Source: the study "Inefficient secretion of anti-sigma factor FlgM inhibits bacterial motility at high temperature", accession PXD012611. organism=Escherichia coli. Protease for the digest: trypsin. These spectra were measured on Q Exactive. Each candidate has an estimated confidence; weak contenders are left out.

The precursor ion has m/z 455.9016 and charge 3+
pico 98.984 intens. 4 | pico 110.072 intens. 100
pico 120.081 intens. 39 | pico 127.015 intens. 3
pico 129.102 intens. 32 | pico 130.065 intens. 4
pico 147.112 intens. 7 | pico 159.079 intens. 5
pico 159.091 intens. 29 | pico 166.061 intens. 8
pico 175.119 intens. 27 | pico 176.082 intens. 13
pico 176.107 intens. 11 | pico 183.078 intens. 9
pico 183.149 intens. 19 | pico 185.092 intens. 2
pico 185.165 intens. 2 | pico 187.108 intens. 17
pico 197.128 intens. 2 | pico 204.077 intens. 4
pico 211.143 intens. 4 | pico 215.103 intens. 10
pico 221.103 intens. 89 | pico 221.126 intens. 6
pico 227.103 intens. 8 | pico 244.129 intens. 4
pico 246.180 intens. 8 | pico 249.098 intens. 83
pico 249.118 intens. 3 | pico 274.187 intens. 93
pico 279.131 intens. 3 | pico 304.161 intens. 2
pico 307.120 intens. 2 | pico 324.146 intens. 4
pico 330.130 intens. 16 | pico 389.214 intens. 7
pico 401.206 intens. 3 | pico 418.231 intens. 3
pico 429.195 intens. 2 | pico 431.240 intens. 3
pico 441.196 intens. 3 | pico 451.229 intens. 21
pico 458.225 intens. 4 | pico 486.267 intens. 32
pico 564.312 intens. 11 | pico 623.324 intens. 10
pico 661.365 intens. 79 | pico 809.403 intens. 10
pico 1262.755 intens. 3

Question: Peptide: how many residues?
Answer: 11 amino acid residues.

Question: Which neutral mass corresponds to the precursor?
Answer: Computed: 1364.683 Da. Method: (m/z − 1.00728) × 3.

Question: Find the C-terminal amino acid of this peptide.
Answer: Arginine (R).

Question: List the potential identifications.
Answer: KDVDVWHPDVR (0.99)

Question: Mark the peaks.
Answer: H immonium at 110.072 | W immonium at 159.091 | y1 at 175.119 | internal DV-CO at 187.108 | internal DV at 215.103 | b4-NH3++ at 221.103 | b2-NH3 at 227.103 | b2 at 244.129 | y2 at 274.187 | internal WH at 324.146 | internal DVD at 330.130 | y3 at 389.214 | internal DVDV at 429.195 | b4-NH3 at 441.196 | b4 at 458.225 | y4 at 486.267 | y5 at 623.324 | y6 at 809.403

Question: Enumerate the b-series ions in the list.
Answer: b2 and b4.

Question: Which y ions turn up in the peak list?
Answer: y1, y2, y3, y4, y5 and y6.

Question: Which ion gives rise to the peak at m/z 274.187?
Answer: Identity of m/z 274.187: y2 - the last 2 residues (VR), charge 1+.